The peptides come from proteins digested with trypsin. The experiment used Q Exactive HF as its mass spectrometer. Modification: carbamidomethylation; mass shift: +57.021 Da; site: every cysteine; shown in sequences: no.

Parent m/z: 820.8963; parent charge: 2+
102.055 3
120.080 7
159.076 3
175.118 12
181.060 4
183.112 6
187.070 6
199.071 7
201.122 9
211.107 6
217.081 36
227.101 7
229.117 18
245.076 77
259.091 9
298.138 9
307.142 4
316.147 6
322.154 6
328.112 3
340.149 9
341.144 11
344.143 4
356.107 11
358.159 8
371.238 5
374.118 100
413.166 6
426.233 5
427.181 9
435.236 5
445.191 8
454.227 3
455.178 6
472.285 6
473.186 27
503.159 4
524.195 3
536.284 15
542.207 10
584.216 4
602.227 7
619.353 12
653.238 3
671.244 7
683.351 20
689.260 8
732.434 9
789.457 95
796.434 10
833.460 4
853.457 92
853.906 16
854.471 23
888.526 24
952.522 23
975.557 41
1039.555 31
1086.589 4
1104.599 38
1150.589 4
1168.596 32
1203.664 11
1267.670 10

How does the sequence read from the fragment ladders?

With m/z 820.8963 and charge 2+, the precursor has a neutral mass of 1639.778 Da.

For the y series, read from the C-terminus and start from water plus a proton (19.018):
y1 175.118: +156.100 = R
y2 322.154: +147.036 = M(+15.99)
y3 435.236: +113.082 = L/I
y4 536.284: +101.048 = T
y5 683.351: +147.067 = F
y6 796.434: +113.083 = L/I
y7 853.457: +57.023 = G
y8 952.522: +99.065 = V
y9 1039.555: +87.033 = S
y10 1168.596: +129.041 = E
y11 1267.670: +99.074 = V
The last y ion falls 373.12 short of MH+, which corresponds to unidentified residues

We read the b series from the N-terminus, starting from a proton (1.007):
b2 245.076: +244.069 = a gap (could be D + E, or M(+15.99) + P, in either order)
b3 374.118: +129.042 = E
b4 473.186: +99.068 = V
b5 602.227: +129.041 = E
b6 689.260: +87.033 = S

Putting the steps together: (244.069 Da)EVESVGLFTLM(+15.99)R. This is not a full sequence. Read L as L or I.

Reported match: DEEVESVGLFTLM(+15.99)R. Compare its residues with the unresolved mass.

- DE: calculated 244.070, observed 244.069
The whole peptide comes to 1639.776 Da, against 1639.778 measured.

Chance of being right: 0.99
Annotation: 175.12 y1 +R; 322.15 y2 +M(+15.99); 435.24 y3 +L; 536.28 y4 +T; 683.35 y5 +F; 796.43 y6 +L; 853.46 y7 +G; 952.52 y8 +V; 1039.56 y9 +S; 1168.60 y10 +E; 1267.67 y11 +V; 245.08 b2 +DE; 374.12 b3 +E; 473.19 b4 +V; 602.23 b5 +E; 689.26 b6 +S; 371.24 y3-CH4SO; 472.29 y4-CH4SO; 619.35 y5-CH4SO; 732.43 y6-CH4SO; 789.46 y7-CH4SO; 888.53 y8-CH4SO; 975.56 y9-CH4SO; 1104.60 y10-CH4SO; 1150.59 y10-H2O; 1203.66 y11-CH4SO; 356.11 b3-H2O; 455.18 b4-H2O; 584.22 b5-H2O; 671.24 b6-H2O; 217.08 a2; 445.19 a4; 201.12 internal-EV-CO; 211.11 internal-EV-H2O; 229.12 internal-EV; 259.09 internal-EE; 298.14 internal-VES-H2O; 316.15 internal-VES; 340.15 internal-EEV-H2O; 358.16 internal-EEV; 102.06 E immonium; 120.08 F immonium